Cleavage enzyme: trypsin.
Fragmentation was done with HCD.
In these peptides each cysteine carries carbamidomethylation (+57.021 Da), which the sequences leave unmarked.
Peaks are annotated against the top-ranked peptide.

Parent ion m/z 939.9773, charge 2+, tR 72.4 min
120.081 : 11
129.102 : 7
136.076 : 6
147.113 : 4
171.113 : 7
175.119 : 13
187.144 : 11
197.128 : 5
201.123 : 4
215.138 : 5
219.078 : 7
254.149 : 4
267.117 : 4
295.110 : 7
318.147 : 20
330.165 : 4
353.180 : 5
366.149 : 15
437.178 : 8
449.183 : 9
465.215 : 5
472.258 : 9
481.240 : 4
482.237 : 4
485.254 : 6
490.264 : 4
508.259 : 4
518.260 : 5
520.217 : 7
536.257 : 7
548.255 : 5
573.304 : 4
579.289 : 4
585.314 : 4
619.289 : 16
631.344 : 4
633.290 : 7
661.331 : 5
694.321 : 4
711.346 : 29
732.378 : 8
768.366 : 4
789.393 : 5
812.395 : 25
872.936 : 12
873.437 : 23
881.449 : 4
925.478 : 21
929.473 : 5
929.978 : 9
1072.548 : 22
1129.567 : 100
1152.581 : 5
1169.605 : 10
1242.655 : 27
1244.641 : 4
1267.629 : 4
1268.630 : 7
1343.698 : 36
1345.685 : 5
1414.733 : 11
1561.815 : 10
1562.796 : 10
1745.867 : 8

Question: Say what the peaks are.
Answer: y1 (175.119); y3 (485.254); y5 (711.346); y6 (812.395); y7 (925.478); y8 (1072.548); y9 (1129.567); y10 (1242.655); y11 (1343.698); y12 (1414.733); y13 (1561.815); b2 (171.113); b3 (318.147); b4 (465.215); b5 (536.257); y5-NH3 (694.321); y15-H2O++ (881.449); b3-CH4SO (254.149); b5-CH4SO (472.258); b6-CH4SO (573.304); b6-H2O (619.289); b7-H2O (732.378); b8-H2O (789.393); a5 (508.259); internal-TI-CO (187.144); internal-TI-H2O (197.128); internal-TI (215.138); internal-AM[+15.9949] (219.078); internal-M[+15.9949]F-CO (267.117); internal-M[+15.9949]F (295.110); internal-AM[+15.9949]F (366.149); immonium F (120.081); immonium Y (136.076)

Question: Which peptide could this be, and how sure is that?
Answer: VAM[+15.9949]FATIGFITPEYFR
Chance of being right: 99%